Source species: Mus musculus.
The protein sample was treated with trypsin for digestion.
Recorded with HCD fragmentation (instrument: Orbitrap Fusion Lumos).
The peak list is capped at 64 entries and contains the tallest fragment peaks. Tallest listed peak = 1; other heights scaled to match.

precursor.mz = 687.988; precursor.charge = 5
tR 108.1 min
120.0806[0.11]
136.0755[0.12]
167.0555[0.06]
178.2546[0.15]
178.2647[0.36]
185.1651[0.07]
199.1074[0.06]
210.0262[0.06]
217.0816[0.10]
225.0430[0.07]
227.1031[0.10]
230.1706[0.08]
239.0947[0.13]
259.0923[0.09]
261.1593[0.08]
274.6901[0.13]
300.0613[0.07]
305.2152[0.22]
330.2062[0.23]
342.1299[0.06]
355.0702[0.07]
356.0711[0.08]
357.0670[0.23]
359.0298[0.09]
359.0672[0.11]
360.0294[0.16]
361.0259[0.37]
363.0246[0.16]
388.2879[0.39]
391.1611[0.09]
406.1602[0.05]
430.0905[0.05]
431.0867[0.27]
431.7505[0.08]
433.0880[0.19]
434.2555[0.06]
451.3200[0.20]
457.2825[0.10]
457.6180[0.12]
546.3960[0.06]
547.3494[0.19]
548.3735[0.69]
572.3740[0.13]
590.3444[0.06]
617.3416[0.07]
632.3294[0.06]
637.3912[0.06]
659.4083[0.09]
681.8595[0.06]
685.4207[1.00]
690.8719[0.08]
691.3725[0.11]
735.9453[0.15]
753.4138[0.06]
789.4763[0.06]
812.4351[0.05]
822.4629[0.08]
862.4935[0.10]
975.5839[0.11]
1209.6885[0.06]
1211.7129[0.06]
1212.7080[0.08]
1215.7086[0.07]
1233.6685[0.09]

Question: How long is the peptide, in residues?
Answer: Number of residues: 21.

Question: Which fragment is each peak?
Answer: y1 +K(+304.21) = 451.32, y2 +P = 548.37, y2++ = 274.69, y4++ +K(+304.21)Y = 572.37, y6++ +PE = 685.42, y6+++ = 457.28, y7++ +T = 735.95, b2 +TD = 217.08, b5 +VNK(+304.21) = 862.49, b5++ = 431.75, b6 +I = 975.58, b8 +EE = 1233.67, b8++ = 617.34, b9++ +F = 690.87, b9-H2O++ = 681.86, internal EEF = 406.16, internal PEK(+304.21) = 659.41, internal NK(+304.21)IE = 789.48, internal PEK(+304.21)Y = 822.46, immonium F = 120.08, immonium Y = 136.08, tag ion = 305.22, y6+++ M+1 = 457.62, b9++ M+1 = 691.37

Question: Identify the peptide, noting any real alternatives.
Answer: TDVNK(+304.21)IEEFLEETLTPEK(+304.21)YPK(+304.21) (confidence 99%)

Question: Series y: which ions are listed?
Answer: y1, y2, y4, y6 and y7.